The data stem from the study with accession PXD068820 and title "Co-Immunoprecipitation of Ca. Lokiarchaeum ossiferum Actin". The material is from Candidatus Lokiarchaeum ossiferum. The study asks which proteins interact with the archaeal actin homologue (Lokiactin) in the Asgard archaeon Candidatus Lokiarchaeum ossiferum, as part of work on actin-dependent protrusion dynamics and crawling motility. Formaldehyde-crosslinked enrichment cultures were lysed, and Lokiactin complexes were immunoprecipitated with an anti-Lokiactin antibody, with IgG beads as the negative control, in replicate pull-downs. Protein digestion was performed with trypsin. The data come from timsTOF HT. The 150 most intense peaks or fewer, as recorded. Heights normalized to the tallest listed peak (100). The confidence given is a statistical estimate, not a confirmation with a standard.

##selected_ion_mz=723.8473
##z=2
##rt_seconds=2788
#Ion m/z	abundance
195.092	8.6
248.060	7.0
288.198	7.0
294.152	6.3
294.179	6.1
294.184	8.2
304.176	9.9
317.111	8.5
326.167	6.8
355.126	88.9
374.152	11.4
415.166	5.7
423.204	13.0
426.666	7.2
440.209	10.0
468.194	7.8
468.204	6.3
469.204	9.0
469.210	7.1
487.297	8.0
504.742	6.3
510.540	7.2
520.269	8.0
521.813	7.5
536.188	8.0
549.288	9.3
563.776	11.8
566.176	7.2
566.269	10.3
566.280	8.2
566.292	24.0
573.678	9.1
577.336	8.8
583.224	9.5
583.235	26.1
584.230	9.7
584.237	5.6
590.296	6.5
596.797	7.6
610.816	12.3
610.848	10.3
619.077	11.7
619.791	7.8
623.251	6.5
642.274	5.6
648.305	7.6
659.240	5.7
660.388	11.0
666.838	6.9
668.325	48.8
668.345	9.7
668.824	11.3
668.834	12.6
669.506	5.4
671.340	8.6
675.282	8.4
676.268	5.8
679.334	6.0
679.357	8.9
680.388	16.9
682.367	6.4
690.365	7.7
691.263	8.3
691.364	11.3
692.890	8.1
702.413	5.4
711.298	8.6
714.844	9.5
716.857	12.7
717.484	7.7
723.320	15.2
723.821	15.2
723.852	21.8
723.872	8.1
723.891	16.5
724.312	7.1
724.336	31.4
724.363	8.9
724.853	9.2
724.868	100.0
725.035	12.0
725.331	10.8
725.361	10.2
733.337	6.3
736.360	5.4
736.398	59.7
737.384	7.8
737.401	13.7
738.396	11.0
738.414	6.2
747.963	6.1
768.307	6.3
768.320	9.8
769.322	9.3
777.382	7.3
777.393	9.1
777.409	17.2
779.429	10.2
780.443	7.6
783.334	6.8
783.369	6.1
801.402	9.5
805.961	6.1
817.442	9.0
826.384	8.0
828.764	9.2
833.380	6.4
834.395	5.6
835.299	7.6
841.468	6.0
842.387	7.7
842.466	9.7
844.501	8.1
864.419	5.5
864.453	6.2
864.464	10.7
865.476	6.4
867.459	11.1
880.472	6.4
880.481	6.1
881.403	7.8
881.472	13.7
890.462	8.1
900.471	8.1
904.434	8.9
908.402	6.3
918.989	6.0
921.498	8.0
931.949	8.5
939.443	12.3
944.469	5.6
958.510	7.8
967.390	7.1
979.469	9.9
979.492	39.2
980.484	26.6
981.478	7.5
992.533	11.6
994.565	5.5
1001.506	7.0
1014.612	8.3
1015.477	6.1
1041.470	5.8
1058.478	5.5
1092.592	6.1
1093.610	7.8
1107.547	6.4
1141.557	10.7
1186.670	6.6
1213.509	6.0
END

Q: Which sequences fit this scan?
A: [-17.0265]-QDQIDQGIDYIR
P(correct): 0.99
Other possibilities: -

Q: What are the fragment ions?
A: y2 = 288.198, b3 = 355.126, b4 = 468.204, y4 = 566.292, b5 = 583.235, b5+i = 584.237, y10^2 = 610.816, y11^2 = 668.325, y11^2+i = 668.824, b6 = 711.298, prec-H2O^2 = 714.844, prec^2 = 723.852, y6 = 736.398, y6+i = 737.401, b7 = 768.320, b7+i = 769.322, y7 = 864.464, b8 = 881.403, y8 = 979.492

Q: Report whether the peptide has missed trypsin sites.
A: It has none.

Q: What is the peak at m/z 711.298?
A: The m/z 711.298 peak is b6, meaning the first 6 residues (QDQIDQ), charge 1+.

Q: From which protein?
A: L-lysine 2,3-aminomutase (NEF87_002590, A0ABY6HS13), residues 148 to 159.

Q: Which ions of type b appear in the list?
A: b3, b4, b5, b6, b7 and b8.